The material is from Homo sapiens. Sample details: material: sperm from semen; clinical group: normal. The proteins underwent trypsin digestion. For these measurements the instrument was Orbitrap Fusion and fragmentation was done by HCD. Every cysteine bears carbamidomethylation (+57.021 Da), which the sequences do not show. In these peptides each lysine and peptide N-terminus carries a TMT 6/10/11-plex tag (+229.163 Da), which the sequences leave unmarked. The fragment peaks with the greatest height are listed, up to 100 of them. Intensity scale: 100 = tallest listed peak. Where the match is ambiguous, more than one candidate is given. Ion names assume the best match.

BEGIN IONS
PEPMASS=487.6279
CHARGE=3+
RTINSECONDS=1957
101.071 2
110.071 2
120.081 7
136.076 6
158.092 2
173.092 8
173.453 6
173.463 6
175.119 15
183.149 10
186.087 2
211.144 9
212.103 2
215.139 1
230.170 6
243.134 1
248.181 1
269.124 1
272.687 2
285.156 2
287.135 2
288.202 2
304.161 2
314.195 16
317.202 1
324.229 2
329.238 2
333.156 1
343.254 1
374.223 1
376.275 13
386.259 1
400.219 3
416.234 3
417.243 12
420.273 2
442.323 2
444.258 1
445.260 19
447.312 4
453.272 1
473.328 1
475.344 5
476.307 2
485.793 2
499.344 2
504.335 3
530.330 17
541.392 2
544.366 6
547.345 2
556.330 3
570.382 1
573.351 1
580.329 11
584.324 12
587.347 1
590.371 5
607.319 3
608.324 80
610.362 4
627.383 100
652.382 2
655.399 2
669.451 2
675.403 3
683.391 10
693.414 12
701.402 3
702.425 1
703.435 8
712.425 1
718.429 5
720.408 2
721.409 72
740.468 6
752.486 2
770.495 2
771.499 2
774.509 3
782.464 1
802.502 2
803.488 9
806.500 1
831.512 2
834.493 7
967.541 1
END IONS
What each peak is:
m/z 175.119: y_1 +R
m/z 304.161: y_2 +E
m/z 417.243: y_3 +L
m/z 530.330: y_4 +L
m/z 627.383: y_5 +P
m/z 314.195: y_5^2
m/z 740.468: y_6 +I
m/z 317.202: b_1 +S
m/z 374.223: b_2 +G
m/z 445.260: b_3 +A
m/z 608.324: b_4 +Y
m/z 721.409: b_5 +L
m/z 834.493: b_6 +I
m/z 158.092: y_1-NH3
m/z 287.135: y_2-NH3
m/z 400.219: y_3-NH3
m/z 610.362: y_5-NH3
m/z 580.329: a_4
m/z 693.414: a_5
m/z 806.500: a_6
m/z 183.149: internal IP-CO
m/z 211.144: internal IP
m/z 215.139: internal LE-CO
m/z 243.134: internal LE
m/z 324.229: internal LIP
m/z 453.272: internal PLLE
m/z 136.076: imm(Y)
m/z 230.170: intact tag
Candidates, best first:
1. SGAYLIPLLER	0.99
Modified residues: only the fixed ones
Formula: C65[13C]4H114N15[15N]O18
Theoretical neutral mass: 1459.8602 Da
Share of listed intensity explained: 69%
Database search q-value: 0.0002
Observed mass: 1459.862 Da